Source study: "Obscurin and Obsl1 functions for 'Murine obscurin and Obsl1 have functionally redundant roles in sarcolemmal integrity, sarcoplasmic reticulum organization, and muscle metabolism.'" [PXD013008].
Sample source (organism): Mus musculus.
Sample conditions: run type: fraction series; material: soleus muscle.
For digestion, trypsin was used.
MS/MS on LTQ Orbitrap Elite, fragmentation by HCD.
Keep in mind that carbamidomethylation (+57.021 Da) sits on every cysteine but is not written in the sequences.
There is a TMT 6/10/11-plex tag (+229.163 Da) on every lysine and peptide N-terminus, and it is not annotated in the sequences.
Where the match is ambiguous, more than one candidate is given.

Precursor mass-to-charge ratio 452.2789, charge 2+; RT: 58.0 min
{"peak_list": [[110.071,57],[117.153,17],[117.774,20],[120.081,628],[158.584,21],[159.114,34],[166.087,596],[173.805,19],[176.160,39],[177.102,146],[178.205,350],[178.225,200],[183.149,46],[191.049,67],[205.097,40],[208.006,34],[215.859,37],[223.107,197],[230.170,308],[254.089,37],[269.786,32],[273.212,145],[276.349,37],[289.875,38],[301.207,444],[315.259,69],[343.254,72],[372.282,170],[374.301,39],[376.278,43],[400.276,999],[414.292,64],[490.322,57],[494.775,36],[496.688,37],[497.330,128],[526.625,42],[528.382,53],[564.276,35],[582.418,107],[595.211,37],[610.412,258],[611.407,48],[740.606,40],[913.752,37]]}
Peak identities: {"y1 +F": 166.09, "y2 +G": 223.11, "b1 +A": 301.21, "b2 +V": 400.28, "b3 +P": 497.33, "b4 +L": 610.41, "y2-H2O": 205.10, "a1": 273.21, "a2": 372.28, "a4": 582.42, "immonium F": 120.08, "intact tag": 230.17}
Ranked matches:
1) AVPLAGF, probability 0.98
Mods: only the fixed ones; Elemental formula: C41[13C]4H71N8[15N]O10; Monoisotopic mass: 902.5428 Da; Bonds covered: 6 of 6; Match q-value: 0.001; Protein match: [Pyruvate dehydrogenase (acetyl-transferring)] kinase isozyme 1, mitochondrial (Pdk1, Q8BFP9); Residues: 347-353; Organism: Mus musculus; Neutral mass: 902.543 Da; Specificity: one end was not made by the enzyme; Residues whose order the peaks leave open: none